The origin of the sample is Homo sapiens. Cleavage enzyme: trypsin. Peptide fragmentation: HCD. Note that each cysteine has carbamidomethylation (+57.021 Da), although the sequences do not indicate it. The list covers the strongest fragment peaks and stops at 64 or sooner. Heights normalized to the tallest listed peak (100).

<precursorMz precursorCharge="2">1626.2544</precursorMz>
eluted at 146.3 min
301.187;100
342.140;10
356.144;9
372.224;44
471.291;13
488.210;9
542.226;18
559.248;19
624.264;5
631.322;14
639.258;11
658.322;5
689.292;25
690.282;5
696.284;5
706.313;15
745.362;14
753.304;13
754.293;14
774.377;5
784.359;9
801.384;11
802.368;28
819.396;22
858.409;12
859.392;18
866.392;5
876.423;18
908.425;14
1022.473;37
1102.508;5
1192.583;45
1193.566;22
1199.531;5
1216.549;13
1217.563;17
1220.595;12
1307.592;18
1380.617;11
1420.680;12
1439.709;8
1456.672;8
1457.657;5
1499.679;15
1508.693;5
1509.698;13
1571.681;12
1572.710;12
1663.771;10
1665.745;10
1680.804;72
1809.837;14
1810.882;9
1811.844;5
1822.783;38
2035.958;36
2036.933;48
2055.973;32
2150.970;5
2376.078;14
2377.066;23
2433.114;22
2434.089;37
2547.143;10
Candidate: NSSAQAFLGPENPEEPYLDGINYNCVAPGK, probability 0.99
Modified residues: only the fixed ones; Precursor mass error: +2.0 ppm; Intensity explained: 67%; Bond coverage: 19 of 29; Organism: Homo sapiens; Precursor neutral mass: 3250.494 Da
Assignments: 301.19 [y3+] | 342.14 [b4-H2O+] | 356.14 [int PEE] | 372.22 [y4+] | 471.29 [y5+] | 488.21 [b5+] | 542.23 [b6-NH3+] | 559.25 [b6+] | 631.32 [y6+] | 689.29 [b7-NH3+] | 696.28 [int PENPEE] | 706.31 [b7+] | 745.36 [y7+] | 801.38 [b8-H2O+] | 802.37 [b8-NH3+] | 819.40 [b8+] | 858.41 [b9-H2O+] | 859.39 [b9-NH3+] | 876.42 [b9+] | 908.43 [y8+] | 1022.47 [y9+] | 1102.51 [b11+] | 1192.58 [y11+] | 1199.53 [b12-NH3+] | 1216.55 [b12+] | 1217.56 [b12+ iso1] | 1307.59 [y12+] | 1420.68 [y13+] | 1571.68 [b15+] | 1663.77 [y15-NH3+] | 1680.80 [y15+] | 1809.84 [y16+] | 2035.96 [y18+] | 2376.08 [y21+] | 2377.07 [y21+ iso1] | 2433.11 [y22+]